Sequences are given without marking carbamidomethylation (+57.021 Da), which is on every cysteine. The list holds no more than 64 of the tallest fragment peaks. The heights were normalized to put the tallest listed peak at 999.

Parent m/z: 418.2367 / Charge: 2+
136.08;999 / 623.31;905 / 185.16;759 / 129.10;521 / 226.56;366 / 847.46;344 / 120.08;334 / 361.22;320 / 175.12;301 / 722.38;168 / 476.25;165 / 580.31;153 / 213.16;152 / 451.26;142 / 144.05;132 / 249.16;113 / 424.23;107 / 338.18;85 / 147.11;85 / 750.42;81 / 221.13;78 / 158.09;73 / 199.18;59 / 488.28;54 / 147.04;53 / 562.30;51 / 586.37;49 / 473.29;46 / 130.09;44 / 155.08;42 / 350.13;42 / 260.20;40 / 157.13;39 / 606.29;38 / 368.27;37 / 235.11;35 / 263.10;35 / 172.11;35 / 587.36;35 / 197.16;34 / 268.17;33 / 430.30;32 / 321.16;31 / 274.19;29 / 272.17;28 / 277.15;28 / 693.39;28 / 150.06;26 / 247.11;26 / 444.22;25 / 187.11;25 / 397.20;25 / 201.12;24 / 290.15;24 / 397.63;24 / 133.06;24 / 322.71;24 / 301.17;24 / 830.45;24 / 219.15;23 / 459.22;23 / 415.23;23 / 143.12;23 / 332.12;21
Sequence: LVFDSVR
Confidence: 0.99
Theoretical neutral mass: 834.4600 Da
Explained intensity: 44%
Protein's organism: Fervidobacterium changbaicum
Neutral mass: 834.459 Da
Residues the ladder does not order: none
Assignments: 120.08 = imm(F), 158.09 = y1-NH3, 175.12 = y1, 185.16 = a2, 187.11 = SV internal, 213.16 = b2, 235.11 = FD-CO internal, 263.10 = FD internal, 274.19 = y2, 332.12 = FDS-H2O internal, 350.13 = FDS internal, 361.22 = y3, 459.22 = y4-NH3, 476.25 = y4, 606.29 = y5-NH3, 623.31 = y5, 722.38 = y6

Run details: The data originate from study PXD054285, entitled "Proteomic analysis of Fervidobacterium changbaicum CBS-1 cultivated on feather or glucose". Organism(s): Fervidobacterium changbaicum. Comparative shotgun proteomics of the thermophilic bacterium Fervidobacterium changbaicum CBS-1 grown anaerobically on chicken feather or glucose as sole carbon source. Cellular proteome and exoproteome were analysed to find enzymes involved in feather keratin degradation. Sample details: strain: CBS-1; genome: CP026721. Cleavage enzyme: trypsin. Instrument for these spectra: Orbitrap Exploris 480.